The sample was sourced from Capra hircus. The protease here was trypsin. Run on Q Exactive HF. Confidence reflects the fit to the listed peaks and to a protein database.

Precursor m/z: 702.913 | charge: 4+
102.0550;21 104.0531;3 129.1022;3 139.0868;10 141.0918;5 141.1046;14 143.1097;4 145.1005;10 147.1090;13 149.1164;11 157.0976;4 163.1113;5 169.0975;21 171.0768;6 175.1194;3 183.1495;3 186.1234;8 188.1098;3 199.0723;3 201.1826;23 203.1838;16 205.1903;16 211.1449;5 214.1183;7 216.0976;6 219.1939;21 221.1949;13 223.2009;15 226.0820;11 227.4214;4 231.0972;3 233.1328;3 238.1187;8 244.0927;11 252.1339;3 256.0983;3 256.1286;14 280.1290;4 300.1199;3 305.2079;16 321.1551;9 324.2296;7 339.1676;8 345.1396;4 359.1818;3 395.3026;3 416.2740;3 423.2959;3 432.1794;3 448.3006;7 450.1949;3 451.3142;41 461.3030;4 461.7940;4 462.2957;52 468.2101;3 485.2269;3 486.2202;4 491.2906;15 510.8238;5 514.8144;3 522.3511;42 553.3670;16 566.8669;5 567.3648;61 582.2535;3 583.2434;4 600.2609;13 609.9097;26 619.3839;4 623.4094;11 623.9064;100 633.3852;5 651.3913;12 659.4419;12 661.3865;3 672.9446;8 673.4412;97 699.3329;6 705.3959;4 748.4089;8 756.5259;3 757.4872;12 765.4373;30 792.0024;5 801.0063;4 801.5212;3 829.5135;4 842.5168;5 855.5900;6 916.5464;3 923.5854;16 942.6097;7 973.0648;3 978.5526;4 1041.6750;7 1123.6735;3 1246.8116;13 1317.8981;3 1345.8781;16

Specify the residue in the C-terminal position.
Lysine, symbol K.

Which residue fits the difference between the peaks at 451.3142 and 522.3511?
The gap equals 71.0369 and corresponds to alanine (A), which has a residue mass of 71.0371.

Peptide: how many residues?
Residue count: 17.

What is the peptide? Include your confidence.
[iTRAQ8plex]-WK[iTRAQ8plex]PLLVPASTENVNEAK[iTRAQ8plex] [99%]

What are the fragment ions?
102.0550: E immonium, 169.0975: internal PA, 183.1495: internal PL-CO, 186.1234: internal NV-CO, 211.1449: internal PL, 214.1183: internal NV, 216.0976: internal EN-CO, 226.0820: internal EN-H2O, 231.0972: internal TE, 238.1187: internal PAS-H2O, 244.0927: internal EN, 256.1286: internal PAS, 345.1396: internal TEN, 423.2959: internal PLLV, 451.3142: y1+, 462.2957: b2++, 486.2202: internal PASTE, 491.2906: b1+, 510.8238: b3++, 522.3511: y2+, 567.3648: b4++, 600.2609: internal PASTEN, 623.9064: b5++, 633.3852: y3-H2O+, 651.3913: y3+, 673.4412: b6++, 748.4089: y4-NH3+, 756.5259: internal K[iTRAQ8plex]PLL, 757.4872: b8++, 765.4373: y4+, 792.0024: b9-H2O++, 801.0063: b9++, 842.5168: b10-H2O++, 923.5854: b2+, 973.0648: b12++, 978.5526: y6+, 1246.8116: b5+, 1345.8781: b6+

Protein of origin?
Inter-alpha-trypsin inhibitor heavy chain H4 (ITIH4, Q3T052, Bos taurus), residues 323 to 339; the same sequence is also encoded elsewhere (other genes: 9).

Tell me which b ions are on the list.
b1, b2, b3, b4, b5, b6, b8, b9 and b12.

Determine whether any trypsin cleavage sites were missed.
Zero.

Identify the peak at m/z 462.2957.
The peak at m/z 462.2957 is b2++: the first 2 residues (WK), charge 2+.